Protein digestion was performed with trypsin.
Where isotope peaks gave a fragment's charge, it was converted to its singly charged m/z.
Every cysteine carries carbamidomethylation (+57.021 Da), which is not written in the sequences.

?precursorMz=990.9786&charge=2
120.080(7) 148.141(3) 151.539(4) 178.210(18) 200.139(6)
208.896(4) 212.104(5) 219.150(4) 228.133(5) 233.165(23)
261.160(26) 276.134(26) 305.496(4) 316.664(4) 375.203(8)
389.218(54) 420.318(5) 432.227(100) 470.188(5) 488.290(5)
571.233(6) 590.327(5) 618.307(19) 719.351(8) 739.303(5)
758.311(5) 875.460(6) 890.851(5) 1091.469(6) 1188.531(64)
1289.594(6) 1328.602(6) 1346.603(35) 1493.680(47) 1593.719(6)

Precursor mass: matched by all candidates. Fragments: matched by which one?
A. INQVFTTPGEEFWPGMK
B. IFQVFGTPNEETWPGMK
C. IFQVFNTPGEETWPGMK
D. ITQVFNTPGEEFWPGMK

Candidate B.

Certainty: very high
Peak labels:
432.227	y4
1188.531	y10
389.218	b3
1493.680	y13
1346.603	y12
261.160	b2
276.134	int. FQ
233.165	a2
618.307	y5
375.203	int. FQV
719.351	y6
120.080	immonium F
571.233	int. PNEET
1328.602	y12-H2O
1289.594	y11
200.139	int. QV-CO
1091.469	y9
228.133	int. QV
488.290	b4
212.104	int. PN
470.188	int. PNEE